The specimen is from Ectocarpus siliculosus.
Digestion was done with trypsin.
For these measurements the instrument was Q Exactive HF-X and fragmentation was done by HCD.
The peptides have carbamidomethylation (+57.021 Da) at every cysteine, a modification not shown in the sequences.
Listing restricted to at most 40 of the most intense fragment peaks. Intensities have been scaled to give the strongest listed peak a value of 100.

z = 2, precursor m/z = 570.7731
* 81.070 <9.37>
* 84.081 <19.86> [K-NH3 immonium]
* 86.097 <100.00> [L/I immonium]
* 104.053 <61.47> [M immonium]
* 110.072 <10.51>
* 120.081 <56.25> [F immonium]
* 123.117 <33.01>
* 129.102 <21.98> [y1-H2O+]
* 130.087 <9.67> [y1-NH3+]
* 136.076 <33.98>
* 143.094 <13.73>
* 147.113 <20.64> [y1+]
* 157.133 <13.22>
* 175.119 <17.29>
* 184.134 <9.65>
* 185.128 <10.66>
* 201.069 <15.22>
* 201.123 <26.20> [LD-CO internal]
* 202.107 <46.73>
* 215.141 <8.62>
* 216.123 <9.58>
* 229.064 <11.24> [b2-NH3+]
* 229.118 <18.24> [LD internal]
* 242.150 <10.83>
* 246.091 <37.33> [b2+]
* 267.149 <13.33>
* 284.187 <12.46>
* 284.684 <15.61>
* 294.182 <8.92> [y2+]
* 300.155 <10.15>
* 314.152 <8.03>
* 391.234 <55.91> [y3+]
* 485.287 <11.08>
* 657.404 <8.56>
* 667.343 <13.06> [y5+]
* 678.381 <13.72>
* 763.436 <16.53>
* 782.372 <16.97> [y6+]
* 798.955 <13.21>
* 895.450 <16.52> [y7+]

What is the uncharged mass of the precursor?
Take the m/z, subtract 1.00728, multiply what remains by 2, and you get 1139.532 Da.

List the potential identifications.
MNLDFEPFK [0.99]